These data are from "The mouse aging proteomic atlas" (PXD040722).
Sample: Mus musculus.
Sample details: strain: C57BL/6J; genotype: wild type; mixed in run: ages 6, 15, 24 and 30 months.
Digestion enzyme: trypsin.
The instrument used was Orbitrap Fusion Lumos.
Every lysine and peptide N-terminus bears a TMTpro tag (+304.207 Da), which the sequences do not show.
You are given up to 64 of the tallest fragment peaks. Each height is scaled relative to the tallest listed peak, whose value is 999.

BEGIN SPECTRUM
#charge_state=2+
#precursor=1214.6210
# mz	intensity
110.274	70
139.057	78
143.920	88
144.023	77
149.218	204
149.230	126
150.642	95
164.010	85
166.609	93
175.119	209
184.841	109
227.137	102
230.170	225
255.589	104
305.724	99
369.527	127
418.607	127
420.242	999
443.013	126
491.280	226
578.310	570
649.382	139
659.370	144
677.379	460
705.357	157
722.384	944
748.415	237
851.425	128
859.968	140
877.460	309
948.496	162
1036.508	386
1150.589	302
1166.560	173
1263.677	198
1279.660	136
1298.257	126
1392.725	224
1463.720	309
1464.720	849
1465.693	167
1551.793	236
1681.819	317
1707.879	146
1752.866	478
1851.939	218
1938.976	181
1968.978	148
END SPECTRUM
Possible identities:
  DASVAEAW[Dioxidation]LLGQEPYLSSR [0.90]
Mods: dioxidation on W8; Calculated mass: 2427.2243 Da; Precursor mass error: +1.3 ppm; Matched intensity: 54%; Bond coverage: 13 of 18; Precursor neutral mass: 2427.227 Da
Annotated peaks:
y1 +R	175.119
y6	722.384
y7 +E	851.425
y9 +GQ	1036.508
y13	1551.793
b1 +D	420.242
b2 +A	491.280
b3 +S	578.310
b4 +V	677.379
b5 +A	748.415
b6 +E	877.460
b7 +A	948.496
b8 +W[Dioxidation]	1166.560
b9 +L	1279.660
b10 +L	1392.725
y6-NH3	705.357
y12-NH3	1463.720
b4-H2O	659.370
a4	649.382